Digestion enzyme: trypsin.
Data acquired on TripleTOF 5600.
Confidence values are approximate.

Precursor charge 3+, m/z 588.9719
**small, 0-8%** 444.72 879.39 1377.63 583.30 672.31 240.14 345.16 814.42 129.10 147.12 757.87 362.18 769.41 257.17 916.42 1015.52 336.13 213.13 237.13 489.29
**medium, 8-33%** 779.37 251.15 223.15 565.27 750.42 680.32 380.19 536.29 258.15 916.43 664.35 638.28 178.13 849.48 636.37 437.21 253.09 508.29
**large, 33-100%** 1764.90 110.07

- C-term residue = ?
  Lysine [K].

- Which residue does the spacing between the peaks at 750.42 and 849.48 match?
  The spacing comes out at 99.06. That corresponds to valine (V), residue mass 99.07.

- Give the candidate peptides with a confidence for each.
  1) HLEGVQDHVNFTLQK | near certain, 99%

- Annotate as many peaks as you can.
    110.07 Imm-H
  129.10 y1-H2O
  147.12 y1
  223.15 a2
  237.13 internal HV
  251.15 b2
  258.15 y2-NH3
  362.18 b3-H2O
  380.19 b3
  437.21 b4
  508.29 a5
  536.29 b5
  565.27 b10²⁺
  583.30 precursor-NH3³⁺
  636.37 y5
  664.35 b6
  680.32 b12-H2O²⁺
  750.42 y6
  757.87 y13²⁺
  779.37 b7
  814.42 y14²⁺
  849.48 y7
  916.42 b8
  1377.63 b12
  1764.90 precursor

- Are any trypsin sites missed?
  Zero.

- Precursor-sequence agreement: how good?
  The calculated value is m/z 588.9724, and the resulting error is -0.9 ppm.